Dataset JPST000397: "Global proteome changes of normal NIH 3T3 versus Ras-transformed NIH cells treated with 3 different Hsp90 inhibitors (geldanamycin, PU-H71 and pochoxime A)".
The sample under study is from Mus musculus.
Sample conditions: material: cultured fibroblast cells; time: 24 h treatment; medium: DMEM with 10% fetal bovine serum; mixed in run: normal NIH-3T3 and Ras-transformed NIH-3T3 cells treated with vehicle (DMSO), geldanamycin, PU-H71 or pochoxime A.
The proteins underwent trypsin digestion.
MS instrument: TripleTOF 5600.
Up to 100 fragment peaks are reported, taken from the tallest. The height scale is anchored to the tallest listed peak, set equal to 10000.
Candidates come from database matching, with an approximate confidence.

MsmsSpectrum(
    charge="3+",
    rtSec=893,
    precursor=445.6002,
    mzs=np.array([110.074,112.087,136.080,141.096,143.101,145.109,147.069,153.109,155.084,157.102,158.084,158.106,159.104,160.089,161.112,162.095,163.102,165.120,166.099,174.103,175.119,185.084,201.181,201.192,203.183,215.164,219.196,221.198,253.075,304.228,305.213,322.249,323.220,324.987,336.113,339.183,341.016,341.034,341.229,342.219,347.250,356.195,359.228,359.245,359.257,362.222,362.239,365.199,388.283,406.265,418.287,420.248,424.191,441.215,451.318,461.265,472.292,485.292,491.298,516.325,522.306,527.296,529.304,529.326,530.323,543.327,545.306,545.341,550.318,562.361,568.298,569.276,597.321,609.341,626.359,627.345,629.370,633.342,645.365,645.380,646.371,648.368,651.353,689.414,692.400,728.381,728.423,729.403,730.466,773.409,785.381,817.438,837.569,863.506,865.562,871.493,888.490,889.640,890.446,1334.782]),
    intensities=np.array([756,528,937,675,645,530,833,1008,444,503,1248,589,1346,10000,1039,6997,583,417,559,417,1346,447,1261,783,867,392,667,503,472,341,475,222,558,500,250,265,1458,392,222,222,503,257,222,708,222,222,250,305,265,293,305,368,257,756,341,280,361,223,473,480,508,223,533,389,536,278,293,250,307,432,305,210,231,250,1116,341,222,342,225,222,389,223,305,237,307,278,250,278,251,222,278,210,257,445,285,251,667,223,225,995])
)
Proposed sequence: [+304.2054]-TRFPGPVTR
Est. probability: 90%
Molecular formula: C53[13C]7H99N18[15N]O15
Error: +1.1 ppm
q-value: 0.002
Protein match: Immunity-related GTPase family Q protein (Irgq, Q8VIM9)
Observed mass: 1333.779 Da
Peak annotations: 175.119 -> y1 +R | 472.292 -> y4 +PVT | 529.304 -> y5 +G | 626.359 -> y6 +P | 406.265 -> b1 +[+304.2054]-T | 562.361 -> b2 +R | 863.506 -> b5 +FPG | 530.323 -> b7 2+ +PV | 609.341 -> y6-NH3 | 545.341 -> b2-NH3 | 692.400 -> b3-NH3 | 1334.782 -> precursor | 112.087 -> immonium R-NH3 | 305.213 -> cleaved tag